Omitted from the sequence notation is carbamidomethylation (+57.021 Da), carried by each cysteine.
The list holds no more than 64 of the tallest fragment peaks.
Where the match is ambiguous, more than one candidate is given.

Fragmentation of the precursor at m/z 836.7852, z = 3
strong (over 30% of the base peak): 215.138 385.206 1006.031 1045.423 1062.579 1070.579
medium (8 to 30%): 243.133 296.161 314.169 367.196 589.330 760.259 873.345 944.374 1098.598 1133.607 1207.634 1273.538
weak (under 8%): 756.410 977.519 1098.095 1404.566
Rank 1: EIAALGGDISKFVHPVVADALTER
P(correct): 90%
Other candidates: none found
Formula: C112H182N30O35
Precursor error: -1.8 ppm
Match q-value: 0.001
Protein's organism: Pseudomonas putida
Order not fixed by the main ion series: E1-I2, G7-V13, P15-D19, A20-R24
Assigned peaks: [(215.138, "a2"), (243.133, "b2"), (296.161, "b3-H2O"), (314.169, "b3"), (367.196, "b4-H2O"), (385.206, "b4"), (589.330, "y5"), (977.519, "y18 2+"), (1006.031, "y19 2+"), (1062.579, "y20 2+"), (1070.579, "y10"), (1098.095, "y21 2+"), (1098.598, "y21 2+ 13C"), (1133.607, "y22 2+"), (1207.634, "y11")]

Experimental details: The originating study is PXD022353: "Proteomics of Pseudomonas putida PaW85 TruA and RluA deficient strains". The sample was prepared from Pseudomonas putida KT2440. Conditions of this sample: strain: PaW85 (KT2440 isogenic); material: whole cells; genotype: wild type; medium: M9 glucose + casamino acids; time: mid-log phase. The proteins had been digested by trypsin. The data come from LTQ Orbitrap XL.